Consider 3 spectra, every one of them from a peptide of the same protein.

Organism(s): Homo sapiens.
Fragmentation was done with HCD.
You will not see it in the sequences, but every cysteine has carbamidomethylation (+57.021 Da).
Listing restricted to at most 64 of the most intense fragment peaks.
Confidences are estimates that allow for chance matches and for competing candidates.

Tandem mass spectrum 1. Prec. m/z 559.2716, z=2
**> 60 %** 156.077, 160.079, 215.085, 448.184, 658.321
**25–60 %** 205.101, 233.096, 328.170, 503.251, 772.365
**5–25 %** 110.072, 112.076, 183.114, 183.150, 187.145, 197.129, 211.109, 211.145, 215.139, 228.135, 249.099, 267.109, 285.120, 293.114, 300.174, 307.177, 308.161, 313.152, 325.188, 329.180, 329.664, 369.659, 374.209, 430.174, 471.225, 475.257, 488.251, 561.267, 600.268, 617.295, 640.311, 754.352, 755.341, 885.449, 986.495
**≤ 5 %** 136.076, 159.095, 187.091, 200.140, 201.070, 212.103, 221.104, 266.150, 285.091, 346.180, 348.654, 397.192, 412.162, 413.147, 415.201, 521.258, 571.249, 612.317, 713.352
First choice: MTINPIYEH (very high)
Peak identities: 110.072: immonium H; 136.076: immonium Y; 156.077: y1; 183.150: int(PI-CO); 187.145: int(TI-CO); 197.129: int(TI-H2O); 200.140: int(IN-CO); 205.101: a2; 211.145: int(PI); 212.103: int(NP); 215.085: b2-H2O; 215.139: int(TI); 228.135: int(IN); 233.096: b2; 267.109: y2-H2O; 285.120: y2; 293.114: int(YE); 325.188: int(INP); 328.170: b3-H2O; 329.180: int(TIN); 329.664: y5++; 346.180: b3; 374.209: int(PIY); 430.174: y3-H2O; 448.184: y3; 488.251: int(NPIY); 503.251: int(PIYE); 561.267: y4; 640.311: y5-H2O; 658.321: y5; 754.352: y6-H2O; 755.341: y6-NH3; 772.365: y6; 885.449: y7; 986.495: y8

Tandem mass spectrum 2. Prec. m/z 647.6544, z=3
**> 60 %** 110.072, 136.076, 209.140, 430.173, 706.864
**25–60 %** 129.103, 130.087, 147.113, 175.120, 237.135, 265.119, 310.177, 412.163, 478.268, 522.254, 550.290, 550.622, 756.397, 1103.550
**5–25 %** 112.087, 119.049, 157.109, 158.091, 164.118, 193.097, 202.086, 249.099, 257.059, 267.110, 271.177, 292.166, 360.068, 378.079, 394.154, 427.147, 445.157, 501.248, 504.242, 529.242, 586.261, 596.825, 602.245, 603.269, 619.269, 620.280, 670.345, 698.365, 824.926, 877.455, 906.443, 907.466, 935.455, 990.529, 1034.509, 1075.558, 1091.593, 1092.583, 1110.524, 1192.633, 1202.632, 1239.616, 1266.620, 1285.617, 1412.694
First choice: YEHVGYTTLNREPAYK (very high)
Peak identities: 110.072: immonium H; 112.087: immonium R-NH3; 129.103: y1-H2O; 130.087: y1-NH3; 136.076: immonium Y; 147.113: y1; 209.140: int(HV-CO); 237.135: int(HV); 249.099: int(EH-H2O); 265.119: a2; 267.110: int(EH); 292.166: y2-H2O; 310.177: y2; 412.163: b3-H2O; 430.173: b3; 478.268: y4; 501.248: a4; 529.242: b4; 550.290: y14+++; 550.622: y14+++ isotope; 586.261: b5; 596.825: y10++; 706.864: y12++; 756.397: y13++; 824.926: y14++; 877.455: y7; 990.529: y8; 1091.593: y9; 1192.633: y10

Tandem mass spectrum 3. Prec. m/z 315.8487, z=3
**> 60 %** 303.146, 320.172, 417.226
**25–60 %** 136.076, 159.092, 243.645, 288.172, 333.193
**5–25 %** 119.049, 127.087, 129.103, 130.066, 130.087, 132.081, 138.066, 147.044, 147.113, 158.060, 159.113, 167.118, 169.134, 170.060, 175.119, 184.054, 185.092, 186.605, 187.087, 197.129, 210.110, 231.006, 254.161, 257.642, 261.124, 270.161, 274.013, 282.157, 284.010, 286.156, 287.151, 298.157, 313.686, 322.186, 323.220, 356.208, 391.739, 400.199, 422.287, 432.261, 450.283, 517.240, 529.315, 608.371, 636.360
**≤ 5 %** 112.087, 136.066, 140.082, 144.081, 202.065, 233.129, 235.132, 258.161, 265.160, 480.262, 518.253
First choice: YRPPVWK (very high)
Peak identities: 112.087: immonium R-NH3; 129.103: y1-H2O; 130.087: y1-NH3; 136.076: immonium Y; 147.113: y1; 159.092: immonium W; 169.134: int(PV-CO); 197.129: int(PV); 254.161: int(RP); 257.642: b4++; 258.161: int(VW-CO); 265.160: y4++; 286.156: int(VW); 303.146: b2-NH3; 313.686: y5++; 320.172: b2; 333.193: y2; 391.739: y6++; 400.199: b3-NH3; 417.226: b3; 432.261: y3; 450.283: int(RPPV); 480.262: int(PPVW); 529.315: y4

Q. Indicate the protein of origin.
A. N-chimaerin (CHN1, P15882).

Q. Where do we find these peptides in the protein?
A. YRPPVWK (11-17), MTINPIYEH (137-145), YEHVGYTTLNREPAYK (143-158).

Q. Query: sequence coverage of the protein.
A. Coverage = 29/459 residues = 6%.